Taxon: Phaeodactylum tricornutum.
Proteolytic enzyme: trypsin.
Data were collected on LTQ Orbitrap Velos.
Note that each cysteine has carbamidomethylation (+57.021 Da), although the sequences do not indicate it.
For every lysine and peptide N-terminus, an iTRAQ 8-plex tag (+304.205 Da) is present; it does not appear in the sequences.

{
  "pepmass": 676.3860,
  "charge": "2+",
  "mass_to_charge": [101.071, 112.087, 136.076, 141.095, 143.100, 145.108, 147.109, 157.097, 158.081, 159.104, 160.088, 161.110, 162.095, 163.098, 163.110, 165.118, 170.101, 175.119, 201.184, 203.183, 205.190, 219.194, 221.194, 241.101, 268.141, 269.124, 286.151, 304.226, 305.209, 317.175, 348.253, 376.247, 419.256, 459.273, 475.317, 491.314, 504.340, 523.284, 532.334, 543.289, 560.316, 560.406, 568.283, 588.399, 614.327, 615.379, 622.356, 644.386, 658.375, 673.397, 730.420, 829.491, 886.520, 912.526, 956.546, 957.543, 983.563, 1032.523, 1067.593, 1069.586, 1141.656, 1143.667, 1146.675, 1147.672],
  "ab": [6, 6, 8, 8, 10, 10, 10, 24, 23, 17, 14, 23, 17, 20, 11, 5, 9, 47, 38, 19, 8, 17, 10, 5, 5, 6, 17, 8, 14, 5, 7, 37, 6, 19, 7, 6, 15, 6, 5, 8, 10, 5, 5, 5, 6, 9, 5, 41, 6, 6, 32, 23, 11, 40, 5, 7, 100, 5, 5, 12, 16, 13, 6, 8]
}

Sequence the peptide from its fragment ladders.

Precursor m/z 676.3860, charge 2+, neutral mass 1350.757 Da.

y series (read from the C-terminus; start 19.018, water plus a proton):
y1 175.119: +156.101 = R
y? 459.273: +284.154 = tentatively Q + R, order unknown
y? 560.316: +101.043 = T
y? 673.397: +113.081 = L/I
y? 730.420: +57.023 = G
y? 829.491: +99.071 = V
From the last y ion to the intact peptide (MH+): 522.27 = tentatively A + M(+15.99), or M + S, after taking off the terminal +304.21, order unknown

b series from the N-terminal end, starting value H+ (1.007):
b1 376.247: +375.240 = A with the terminal +304.21
b2 523.284: +147.037 = M(+15.99)
b3 622.356: +99.072 = V

These steps get as far as AM(ox)VGLT{284.154}R, leaving the gaps open. Read L as L or I.

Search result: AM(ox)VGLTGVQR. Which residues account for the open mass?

284.154 Da is GVQ, whose residues add up to 284.148.
Total: 1350.760 Da calculated, 1350.757 Da from the precursor.

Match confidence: very high, 99%
Peak identities:
101.071	imm. Q
112.087	imm. R-NH3
175.119	y1
286.151	y2-NH3
348.253	a1
376.247	b1
459.273	y4
523.284	b2
543.289	y5-NH3
560.316	y5
615.379	b4-CH4SO
622.356	b3
644.386	precursor-CH4SO^2+
673.397	y6
730.420	y7
829.491	y8
912.526	y9-CH4SO